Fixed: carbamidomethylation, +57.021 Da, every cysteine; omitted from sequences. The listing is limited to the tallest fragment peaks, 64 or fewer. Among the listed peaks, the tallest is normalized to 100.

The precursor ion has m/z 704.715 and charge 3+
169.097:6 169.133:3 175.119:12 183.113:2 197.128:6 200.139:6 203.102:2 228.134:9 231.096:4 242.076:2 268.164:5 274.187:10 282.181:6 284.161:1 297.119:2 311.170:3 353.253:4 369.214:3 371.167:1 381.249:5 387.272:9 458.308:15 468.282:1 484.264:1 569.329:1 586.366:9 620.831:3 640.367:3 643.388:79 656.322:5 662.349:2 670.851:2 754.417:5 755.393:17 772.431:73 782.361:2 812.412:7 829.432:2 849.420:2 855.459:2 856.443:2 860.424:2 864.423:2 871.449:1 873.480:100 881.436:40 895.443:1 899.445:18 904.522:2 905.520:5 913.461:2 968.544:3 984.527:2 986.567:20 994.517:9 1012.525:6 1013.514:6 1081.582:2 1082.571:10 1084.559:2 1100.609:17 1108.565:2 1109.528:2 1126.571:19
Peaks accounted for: 169.097 is int PA; 169.133 is a(2); 175.119 is y(1); 197.128 is b(2); 200.139 is int LN-28; 203.102 is int TE-28; 228.134 is int LN; 231.096 is int TE; 268.164 is b(3); 274.187 is y(2); 282.181 is int PAL; 353.253 is a(4); 369.214 is int PALS; 381.249 is b(4); 387.272 is y(3); 458.308 is y(4); 468.282 is b(5); 569.329 is b(6); 586.366 is y(5); 640.367 is b(7); 643.388 is y(6); 754.417 is y(7)-18; 755.393 is b(8); 772.431 is y(7); 812.412 is b(9); 855.459 is y(8)-18; 856.443 is y(8)-17; 871.449 is a(10); 873.480 is y(8); 881.436 is b(10)-18; 899.445 is b(10); 968.544 is y(9)-18; 986.567 is y(9); 994.517 is b(11)-18; 1012.525 is b(11); 1100.609 is y(10); 1108.565 is b(12)-18; 1126.571 is b(12)
Proposed peptide: VPALSTADGSLNLTEGQAIVR, 0.99
Formula: C90H154N26O32 | Cleavages seen: 19 of 20 | Source protein: Glutathione S-transferase (SMACR_07466, A0A8S8ZD03) | Protein's organism: Sordaria macrospora | Observed mass: 2111.123 Da | Stretches of unproven order: V1-P2

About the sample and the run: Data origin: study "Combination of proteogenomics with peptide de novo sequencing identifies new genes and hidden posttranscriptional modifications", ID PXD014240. The biological material was derived from Sordaria macrospora. Experimental condition: strain: R19027 (wild type); genotype: wild type; genome: PRJNA391581; material: mycelium; time: 7 days; medium: BMM liquid medium; method: trypsin digestion, pH 8. The digesting enzyme was trypsin.